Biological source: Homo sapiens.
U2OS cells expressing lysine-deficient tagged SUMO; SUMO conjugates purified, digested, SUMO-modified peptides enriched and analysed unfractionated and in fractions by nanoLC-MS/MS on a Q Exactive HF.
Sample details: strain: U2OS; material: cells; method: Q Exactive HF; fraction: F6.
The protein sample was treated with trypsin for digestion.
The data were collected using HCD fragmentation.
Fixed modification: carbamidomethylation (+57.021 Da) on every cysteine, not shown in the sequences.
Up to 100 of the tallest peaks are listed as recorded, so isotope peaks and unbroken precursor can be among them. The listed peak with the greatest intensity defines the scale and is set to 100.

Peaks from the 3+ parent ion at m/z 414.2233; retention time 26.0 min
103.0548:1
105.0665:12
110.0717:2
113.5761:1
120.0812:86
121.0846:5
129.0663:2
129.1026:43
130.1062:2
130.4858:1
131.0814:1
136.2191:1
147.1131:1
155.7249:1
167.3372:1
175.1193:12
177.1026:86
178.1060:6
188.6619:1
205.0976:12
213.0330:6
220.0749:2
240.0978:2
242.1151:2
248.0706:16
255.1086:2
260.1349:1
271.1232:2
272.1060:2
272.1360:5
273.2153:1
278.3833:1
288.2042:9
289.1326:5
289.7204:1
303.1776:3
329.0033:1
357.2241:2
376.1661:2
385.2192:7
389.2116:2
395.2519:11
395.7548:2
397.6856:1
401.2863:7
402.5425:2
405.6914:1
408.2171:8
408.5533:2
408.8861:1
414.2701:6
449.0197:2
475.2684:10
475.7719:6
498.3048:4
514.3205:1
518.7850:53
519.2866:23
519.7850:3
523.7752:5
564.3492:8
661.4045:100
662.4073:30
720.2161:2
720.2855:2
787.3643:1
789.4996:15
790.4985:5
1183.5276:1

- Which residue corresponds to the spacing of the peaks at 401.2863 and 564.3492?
  Gap 163.0629: tyrosine (Y), residue mass 163.0633.

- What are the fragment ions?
  y1 +R at 175.1193, y2 +I at 288.2042, y3 +L at 401.2863, y4 +Y at 564.3492, y5 +P at 661.4045, y6 +K at 789.4996, y6 2+ at 395.2519, y7 2+ +C at 475.2684, y8 2+ +S at 518.7850, b2 +GF at 205.0976, a2 at 177.1026, precursor-H2O 3+ at 408.2171, SC-CO internal at 220.0749, SC internal at 248.0706, CK internal at 289.1326, SCK internal at 376.1661, imm. F at 120.0812, imm. F isotope at 121.0846, a2 isotope at 178.1060, y6 2+ isotope at 395.7548, precursor-H2O 3+ isotope at 408.5533, precursor-H2O 3+ 2nd isotope at 408.8861, y7 2+ isotope at 475.7719, y8 2+ isotope at 519.2866, y8 2+ 2nd isotope at 519.7850, y5 isotope at 662.4073, y6 isotope at 790.4985

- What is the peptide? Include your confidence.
    GFSCKPYLIR	firm

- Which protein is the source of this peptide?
  Zinc finger protein 589 (ZNF589, Q86UQ0), residues 312 to 321.

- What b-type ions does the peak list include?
  b2.

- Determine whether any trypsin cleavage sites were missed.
  Zero.